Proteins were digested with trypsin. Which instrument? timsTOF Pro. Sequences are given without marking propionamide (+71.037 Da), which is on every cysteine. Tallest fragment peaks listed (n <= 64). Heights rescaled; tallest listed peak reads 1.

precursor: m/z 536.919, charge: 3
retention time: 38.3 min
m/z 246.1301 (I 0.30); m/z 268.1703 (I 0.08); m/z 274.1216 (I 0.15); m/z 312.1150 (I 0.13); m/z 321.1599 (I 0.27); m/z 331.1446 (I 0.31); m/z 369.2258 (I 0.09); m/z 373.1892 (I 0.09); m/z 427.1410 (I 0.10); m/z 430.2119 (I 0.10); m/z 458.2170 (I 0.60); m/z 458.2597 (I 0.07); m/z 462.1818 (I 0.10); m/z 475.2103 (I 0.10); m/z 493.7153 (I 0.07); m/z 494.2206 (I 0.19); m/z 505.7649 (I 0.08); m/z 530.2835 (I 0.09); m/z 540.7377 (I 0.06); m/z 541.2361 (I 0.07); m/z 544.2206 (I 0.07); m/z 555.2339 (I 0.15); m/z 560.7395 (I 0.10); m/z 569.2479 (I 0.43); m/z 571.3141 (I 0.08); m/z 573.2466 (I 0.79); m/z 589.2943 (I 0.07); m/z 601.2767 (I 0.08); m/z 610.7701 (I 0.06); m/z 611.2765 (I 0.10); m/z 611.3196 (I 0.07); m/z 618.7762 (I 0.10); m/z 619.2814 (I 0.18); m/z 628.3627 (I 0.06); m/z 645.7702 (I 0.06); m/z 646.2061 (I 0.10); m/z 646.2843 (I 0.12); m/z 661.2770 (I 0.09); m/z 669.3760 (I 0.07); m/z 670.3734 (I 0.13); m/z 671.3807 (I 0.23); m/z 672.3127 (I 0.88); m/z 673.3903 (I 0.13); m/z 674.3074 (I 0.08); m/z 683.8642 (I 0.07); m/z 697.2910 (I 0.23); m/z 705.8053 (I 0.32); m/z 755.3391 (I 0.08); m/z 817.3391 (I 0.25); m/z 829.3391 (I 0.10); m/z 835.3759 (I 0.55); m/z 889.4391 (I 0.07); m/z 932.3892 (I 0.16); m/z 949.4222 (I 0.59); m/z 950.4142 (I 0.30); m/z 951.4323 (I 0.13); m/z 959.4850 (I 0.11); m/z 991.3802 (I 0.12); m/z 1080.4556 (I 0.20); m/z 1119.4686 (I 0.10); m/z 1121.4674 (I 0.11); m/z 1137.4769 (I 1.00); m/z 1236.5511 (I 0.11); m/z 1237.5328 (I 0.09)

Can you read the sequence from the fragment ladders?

The precursor, m/z 536.919 with charge state 3+, has neutral mass 1607.735 Da.

y series, read from the C-terminus, starting from water plus a proton (19.018):
y2 321.1599: +302.1421 = possibly C(+71.04) + K
y3 458.2170: +137.0571 = H
y4 573.2466: +115.0296 = D
y5 672.3127: +99.0661 = V
y6 835.3759: +163.0632 = Y
y7 949.4222: +114.0463 = N
y8 1080.4556: +131.0334 = M
y9 1137.4769: +57.0213 = G
y10 1236.5511: +99.0742 = V
Final y -> MH+: 372.19 = an unresolved gap

Reading, N- to C-terminus: [372.19 Da]VGMNYVDH[302.1421 Da] (unresolved stretches are given as masses).

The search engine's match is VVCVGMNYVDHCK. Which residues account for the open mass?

VVC(+71.04) accounts for the 372.19 gap (calc. 372.183).
C(+71.04)K accounts for the 302.1421 gap (calc. 302.141).
Whole peptide: calculated 1607.726 Da, measured 1607.735.

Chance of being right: 99%
Peak identities: 1137.4769 y9, 672.3127 y5, 573.2466 y4, 458.2170 y3, 949.4222 y7, 835.3759 y6, 569.2479 y9++, 705.8053 y11++, 331.1446 internal CVG, 321.1599 y2, 697.2910 y11-NH3++, 1080.4556 y8, 932.3892 y7-NH3, 274.1216 internal VC, 555.2339 y4-H2O, 312.1150 internal HC, 1236.5511 y10, 430.2119 internal VCVG, 1119.4686 y9-H2O, 618.7762 y10++, 427.1410 internal DHC, 462.1818 internal CVGM, 560.7395 y9-NH3++, 475.2103 y7++, 373.1892 b3, 755.3391 y12++, 541.2361 y8++ isotope, 540.7377 y8++